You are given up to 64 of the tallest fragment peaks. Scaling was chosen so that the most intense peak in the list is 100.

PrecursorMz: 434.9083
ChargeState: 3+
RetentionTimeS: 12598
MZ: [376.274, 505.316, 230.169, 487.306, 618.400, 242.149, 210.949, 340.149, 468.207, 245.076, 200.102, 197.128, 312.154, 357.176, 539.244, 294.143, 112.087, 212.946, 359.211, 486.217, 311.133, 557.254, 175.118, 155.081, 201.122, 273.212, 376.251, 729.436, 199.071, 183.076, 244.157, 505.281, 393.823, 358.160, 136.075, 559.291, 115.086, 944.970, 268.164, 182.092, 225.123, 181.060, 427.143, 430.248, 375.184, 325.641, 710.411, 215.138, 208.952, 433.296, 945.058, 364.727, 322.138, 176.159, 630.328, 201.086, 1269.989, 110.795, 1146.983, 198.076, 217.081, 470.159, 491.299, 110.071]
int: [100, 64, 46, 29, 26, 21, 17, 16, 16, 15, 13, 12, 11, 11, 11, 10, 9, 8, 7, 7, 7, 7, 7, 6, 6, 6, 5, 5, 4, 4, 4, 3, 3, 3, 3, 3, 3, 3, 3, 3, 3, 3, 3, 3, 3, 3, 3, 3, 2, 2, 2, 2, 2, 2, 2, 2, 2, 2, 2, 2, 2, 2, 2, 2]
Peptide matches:
#1 EDLQAQLEK(tmt) (prob. 0.99)
Modified residues: a TMT 6/10/11-plex tag on K9
Molecular formula: C53[13C]4H96N13[15N]O20
Theoretical neutral mass: 1301.7030 Da
Precursor mass error: +0.1 ppm
Intensity explained: 67%
Bonds covered: 7 of 8
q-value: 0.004
Protein: Tektin (CHLREDRAFT_24358, A8J8F6)
Protein positions: 299-307
Observed mass: 1301.703 Da
Residues whose order the peaks leave open: E1-D2
Annotated peaks: {"y1": 376.274, "y2": 505.316, "y3": 618.400, "b2": 245.076, "b3": 358.160, "b4": 486.217, "b5": 557.254, "y2-H2O": 487.306, "y2-H2O 2+": 244.157, "y4-NH3": 729.436, "y4-H2O 2+": 364.727, "b3-H2O": 340.149, "b4-H2O": 468.207, "b5-H2O": 539.244, "a2": 217.081, "internal-QA": 200.102, "internal-LQ": 242.149, "internal-DLQ": 357.176, "intact tag": 230.169}

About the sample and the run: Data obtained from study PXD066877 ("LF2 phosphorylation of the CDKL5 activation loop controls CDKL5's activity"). organism=Chlamydomonas reinhardtii. Proteins were subjected to digestion with trypsin. Fragmentation was done with HCD.